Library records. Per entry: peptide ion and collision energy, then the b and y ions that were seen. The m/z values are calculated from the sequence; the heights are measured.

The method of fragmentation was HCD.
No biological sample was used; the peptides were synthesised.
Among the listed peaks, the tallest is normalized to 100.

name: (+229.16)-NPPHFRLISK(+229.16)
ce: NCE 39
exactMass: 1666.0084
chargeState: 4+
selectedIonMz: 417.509
mass_to_charge: [326.854,338.192,344.213,364.549,376.276,377.240,402.243,409.591,411.727,423.292,441.266,441.941,463.308,489.777,496.826,538.319,546.319,565.356,576.392,613.882,662.409,675.378,689.476]
int: [7,5,100,1,24,2,2,2,1,3,8,2,25,5,29,2,2,35,4,17,2,1,4]
annotation: ["b(6)(3+)","b(4)(2+)","b(1)","b(7)(3+)","y(1)","y(7)(3+)","b(8)(3+)","y(8)(3+)","b(5)(2+)","y(5)(2+)","b(2)","y(9)(3+)","y(2)","b(6)(2+)","y(6)(2+)","b(3)","b(7)(2+)","y(7)(2+)","y(3)","y(8)(2+)","y(9)(2+)","b(4)","y(4)"]

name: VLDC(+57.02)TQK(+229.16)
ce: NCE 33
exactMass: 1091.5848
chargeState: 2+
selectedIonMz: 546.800
mass_to_charge: [213.160,328.187,376.276,383.210,440.723,488.217,497.265,504.334,589.265,605.382,765.413,880.440,993.524]
int: [47,33,85,25,8,3,9,100,2,99,41,98,4]
annotation: ["b(2)","b(3)","y(1)","y(4)(2+)","y(5)(2+)","b(4)","y(6)(2+)","y(2)","b(5)","y(3)","y(4)","y(5)","y(6)"]

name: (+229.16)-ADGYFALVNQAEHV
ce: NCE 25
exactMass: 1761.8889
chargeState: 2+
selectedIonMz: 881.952
mass_to_charge: [255.145,301.207,384.188,416.234,455.225,583.283,636.319,697.326,783.387,796.395,823.412,854.425,909.479,967.509,980.516,1066.577,1127.584,1180.620,1308.679,1347.669,1379.716,1508.758]
int: [66,5,18,23,12,5,7,18,8,9,100,16,5,18,4,24,2,8,8,7,11,31]
annotation: ["y(2)","b(1)","y(3)","b(2)","y(4)","y(5)","b(4)","y(6)","b(5)","y(7)","b(13)(2+)","b(6)","y(8)","b(7)","y(9)","b(8)","y(10)","b(9)","b(10)","y(12)","b(11)","b(12)"]

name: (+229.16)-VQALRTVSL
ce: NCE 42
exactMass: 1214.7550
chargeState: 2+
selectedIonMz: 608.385
mass_to_charge: [132.102,219.134,318.202,329.239,399.263,449.787,457.297,499.321,528.334,542.837,575.351,641.418,688.435,759.472,887.531]
int: [15,40,2,51,39,13,58,13,100,24,9,50,8,13,40]
annotation: ["y(1)","y(2)","y(3)","b(1)","b(5)(2+)","b(6)(2+)","b(2)","b(7)(2+)","b(3)","b(8)(2+)","y(5)","b(4)","y(6)","y(7)","y(8)"]

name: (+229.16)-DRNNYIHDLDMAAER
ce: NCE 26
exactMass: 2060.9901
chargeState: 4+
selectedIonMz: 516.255
mass_to_charge: [175.119,289.142,304.162,375.199,381.535,419.877,446.236,446.727,457.572,495.914,503.269,529.240,539.594,563.273,571.799,577.276,629.312,685.854,692.303,743.368,805.387,808.888,920.414]
int: [5,3,3,14,13,69,28,3,16,100,18,1,7,6,13,22,24,2,31,16,6,1,2]
annotation: ["y(1)","y(5)(2+)","y(2)","y(3)","b(7)(3+)","b(8)(3+)","y(4)","b(5)(2+)","b(9)(3+)","b(10)(3+)","b(6)(2+)","y(9)(2+)","b(11)(3+)","b(12)(3+)","b(7)(2+)","y(5)","b(8)(2+)","b(9)(2+)","y(6)","b(10)(2+)","y(7)","b(11)(2+)","y(8)"]

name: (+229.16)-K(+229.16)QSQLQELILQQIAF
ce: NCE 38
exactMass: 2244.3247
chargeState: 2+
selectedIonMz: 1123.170
mass_to_charge: [166.086,237.123,587.428,650.885,707.427,715.487,763.969,802.519,820.511,884.540,930.577,948.570,1043.661,1171.720,1300.763,1413.847,1526.931]
int: [2,2,5,100,94,3,38,2,10,4,5,1,4,4,8,6,3]
annotation: ["y(1)","y(2)","b(1)","b(7)(2+)","b(8)(2+)","b(2)","b(9)(2+)","b(3)","b(10)(2+)","b(11)(2+)","b(4)","b(12)(2+)","b(5)","b(6)","b(7)","b(8)","b(9)"]

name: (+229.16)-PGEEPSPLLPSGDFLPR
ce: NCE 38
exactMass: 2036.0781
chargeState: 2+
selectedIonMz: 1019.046
mass_to_charge: [175.119,272.172,327.223,384.244,385.256,513.287,532.324,642.330,647.351,704.373,739.382,791.405,826.414,827.428,888.457,923.467,1001.541,1036.551,1114.625,1149.635,1211.678,1298.710,1395.763,1505.769,1524.806,1862.974]
int: [11,28,1,15,9,64,100,64,3,3,6,2,18,7,25,1,5,20,1,20,9,3,24,4,4,1]
annotation: ["y(1)","y(2)","b(1)","b(2)","y(3)","b(3)","y(4)","b(4)","y(5)","y(6)","b(5)","y(7)","b(6)","y(15)(2+)","y(8)","b(7)","y(9)","b(8)","y(10)","b(9)","y(11)","y(12)","y(13)","b(13)","y(14)","b(16)"]

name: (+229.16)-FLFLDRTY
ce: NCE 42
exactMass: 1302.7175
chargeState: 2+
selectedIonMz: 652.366
mass_to_charge: [182.081,283.129,377.239,439.230,490.323,511.305,554.257,561.829,637.391,667.341,750.475,814.409,865.502,927.493]
int: [27,26,89,90,100,14,6,4,96,12,24,19,43,21]
annotation: ["y(1)","y(2)","b(1)","y(3)","b(2)","b(6)(2+)","y(4)","b(7)(2+)","b(3)","y(5)","b(4)","y(6)","b(5)","y(7)"]

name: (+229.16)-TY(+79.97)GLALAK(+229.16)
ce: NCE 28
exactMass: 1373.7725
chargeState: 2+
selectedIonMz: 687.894
mass_to_charge: [331.218,376.276,447.313,560.397,574.248,631.434,744.353,744.518,801.540,815.390,928.474,999.511,1044.569]
int: [33,100,85,48,23,48,46,17,22,46,53,48,30]
annotation: ["b(1)","y(1)","y(2)","y(3)","b(2)","y(4)","b(4)","y(5)","y(6)","b(5)","b(6)","b(7)","y(7)"]

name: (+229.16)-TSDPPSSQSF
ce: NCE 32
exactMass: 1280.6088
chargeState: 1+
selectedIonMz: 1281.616
mass_to_charge: [331.218,418.250,533.277,630.330,652.294,749.346,814.414,901.446,1029.505,1116.537]
int: [3,3,100,3,3,36,2,3,3,2]
annotation: ["b(1)","b(2)","b(3)","b(4)","y(6)","y(7)","b(6)","b(7)","b(8)","b(9)"]

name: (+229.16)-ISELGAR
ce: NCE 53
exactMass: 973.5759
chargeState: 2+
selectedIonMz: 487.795
mass_to_charge: [175.119,246.156,303.178,343.254,416.262,430.286,559.329,632.336,672.413,729.434]
int: [100,7,11,44,28,58,82,6,7,7]
annotation: ["y(1)","y(2)","y(3)","b(1)","y(4)","b(2)","b(3)","y(6)","b(4)","b(5)"]

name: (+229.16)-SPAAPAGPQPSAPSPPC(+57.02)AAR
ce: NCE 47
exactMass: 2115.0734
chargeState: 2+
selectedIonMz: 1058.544
mass_to_charge: [175.119,246.156,317.202,414.255,485.292,556.329,574.277,653.382,671.329,724.419,758.361,781.441,855.414,926.451,1006.552,1013.483,1110.536,1335.647,1392.669,1560.759]
int: [31,5,100,11,80,42,8,2,27,5,3,7,18,6,1,3,13,2,2,2]
annotation: ["y(1)","y(2)","b(1)","b(2)","b(3)","b(4)","y(5)","b(5)","y(6)","b(6)","y(7)","b(7)","y(8)","y(9)","b(9)","y(10)","y(11)","y(13)","y(14)","y(16)"]

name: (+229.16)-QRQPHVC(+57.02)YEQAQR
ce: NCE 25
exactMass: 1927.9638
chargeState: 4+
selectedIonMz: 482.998
mass_to_charge: [175.119,303.178,325.861,374.215,379.205,397.517,433.559,438.754,476.573,477.709,488.288,502.273,519.259,568.303,631.316,649.835,714.356,794.379]
int: [40,29,12,100,81,12,15,96,83,17,65,90,23,94,52,50,52,33]
annotation: ["y(1)","y(2)","b(6)(3+)","y(3)","b(7)(3+)","y(9)(3+)","b(8)(3+)","b(5)(2+)","b(9)(3+)","y(7)(2+)","b(6)(2+)","y(4)","b(10)(3+)","b(7)(2+)","y(5)","b(8)(2+)","b(9)(2+)","y(6)"]